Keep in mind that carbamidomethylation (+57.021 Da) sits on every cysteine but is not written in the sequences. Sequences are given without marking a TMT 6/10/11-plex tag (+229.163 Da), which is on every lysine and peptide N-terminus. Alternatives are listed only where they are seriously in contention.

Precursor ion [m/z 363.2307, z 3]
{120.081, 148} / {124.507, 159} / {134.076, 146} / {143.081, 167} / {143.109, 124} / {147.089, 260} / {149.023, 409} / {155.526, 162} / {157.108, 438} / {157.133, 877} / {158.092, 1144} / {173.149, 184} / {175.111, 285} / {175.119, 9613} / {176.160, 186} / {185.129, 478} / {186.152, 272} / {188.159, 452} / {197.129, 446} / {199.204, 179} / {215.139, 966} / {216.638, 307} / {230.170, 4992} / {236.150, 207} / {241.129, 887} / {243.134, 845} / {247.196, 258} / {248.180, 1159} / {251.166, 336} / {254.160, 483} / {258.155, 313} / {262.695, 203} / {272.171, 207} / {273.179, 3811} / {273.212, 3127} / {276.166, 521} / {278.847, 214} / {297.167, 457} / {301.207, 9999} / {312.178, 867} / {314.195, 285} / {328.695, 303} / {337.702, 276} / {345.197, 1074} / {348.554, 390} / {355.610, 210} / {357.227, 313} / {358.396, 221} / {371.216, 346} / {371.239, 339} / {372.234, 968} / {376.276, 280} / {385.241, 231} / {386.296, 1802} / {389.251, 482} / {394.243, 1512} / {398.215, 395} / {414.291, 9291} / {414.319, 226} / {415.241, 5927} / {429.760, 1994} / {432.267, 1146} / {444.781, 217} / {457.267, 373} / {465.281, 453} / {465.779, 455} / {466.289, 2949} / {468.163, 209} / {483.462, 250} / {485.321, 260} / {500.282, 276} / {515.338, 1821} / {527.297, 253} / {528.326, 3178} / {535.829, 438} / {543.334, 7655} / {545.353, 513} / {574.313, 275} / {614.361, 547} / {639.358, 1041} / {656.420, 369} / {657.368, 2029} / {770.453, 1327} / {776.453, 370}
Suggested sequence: ALELTRR
Probability: 98%
Modifications: only the fixed ones
Elemental formula: C44[13C]4H87N14[15N]O13
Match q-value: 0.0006
Residues whose order the peaks leave open: T5-R6
Peak identities: y1-H2O = 157.108; y1-NH3 = 158.092; y1 = 175.119; int LT-H2O = 197.129; int LT = 215.139; y3²⁺ = 216.638; whole tag = 230.170; int LE = 243.134; int TR = 258.155; y4²⁺ = 273.179; a1 = 273.212; b1 = 301.207; y2-NH3 = 314.195; y5-H2O²⁺ = 328.695; y5²⁺ = 337.702; precursor-H2O³⁺ = 357.227; int LTR = 371.239; y6-H2O²⁺ = 385.241; a2 = 386.296; y6²⁺ = 394.243; b2 = 414.291; y3-NH3 = 415.241; y3 = 432.267; int LELT = 457.267; int ELTR = 500.282; a3 = 515.338; y4-NH3 = 528.326; b3 = 543.334; y4 = 545.353; b4 = 656.420; y5-NH3 = 657.368; y6-NH3 = 770.453

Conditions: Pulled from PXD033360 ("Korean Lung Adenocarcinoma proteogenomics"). Organism(s): Homo sapiens. Sample details: material: lung tissue; clinical group: never-smoker lung adenocarcinoma without EGFR or ALK alteration; extract: tryptic peptides, high-pH reversed-phase fraction, global proteome; fraction: 3. Protein digestion was performed with trypsin. Instrument: Q Exactive (fragmentation by HCD).